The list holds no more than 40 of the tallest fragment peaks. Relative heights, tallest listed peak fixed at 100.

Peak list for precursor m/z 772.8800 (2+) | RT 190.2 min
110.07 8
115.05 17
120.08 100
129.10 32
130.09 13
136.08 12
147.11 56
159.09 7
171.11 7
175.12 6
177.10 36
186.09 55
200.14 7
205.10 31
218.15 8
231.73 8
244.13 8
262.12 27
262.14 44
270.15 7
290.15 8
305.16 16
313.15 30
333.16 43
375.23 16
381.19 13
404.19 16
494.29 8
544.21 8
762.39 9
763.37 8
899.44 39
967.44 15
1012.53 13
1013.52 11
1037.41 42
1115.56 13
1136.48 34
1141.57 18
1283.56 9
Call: [+43.0058]-AAFAELHNC[+57.0215]IIDK (0.99)
Modified residues: carbamylation on the N-terminus and carbamidomethylation on C9 | Error: +0.1 ppm | Explained intensity: 59% | Bonds covered: 10 of 12 | From protein: SPATS2-like protein (SPATS2L, Q9NUQ6) | Residues: 255-267 | Taxon: Homo sapiens | Measured neutral mass: 1543.745 Da
Fragment ions: 110.07 -> immonium H; 115.05 -> b1; 120.08 -> immonium F; 129.10 -> y1-H2O; 130.09 -> y1-NH3; 147.11 -> y1; 186.09 -> b2; 244.13 -> y2-H2O; 262.14 -> y2; 305.16 -> a3; 333.16 -> b3; 375.23 -> y3; 404.19 -> b4; 762.39 -> y6; 899.44 -> y7; 1012.53 -> y8; 1141.57 -> y9

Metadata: Taxon: Homo sapiens. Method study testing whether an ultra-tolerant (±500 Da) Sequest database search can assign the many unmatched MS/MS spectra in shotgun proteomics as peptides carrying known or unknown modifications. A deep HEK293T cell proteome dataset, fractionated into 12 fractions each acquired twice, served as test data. Conditions of this sample: strain: HEK293T; material: cells; method: Q Exactive, data-dependent MS/MS. Digestion was done with trypsin. Spectra were acquired by HCD fragmentation.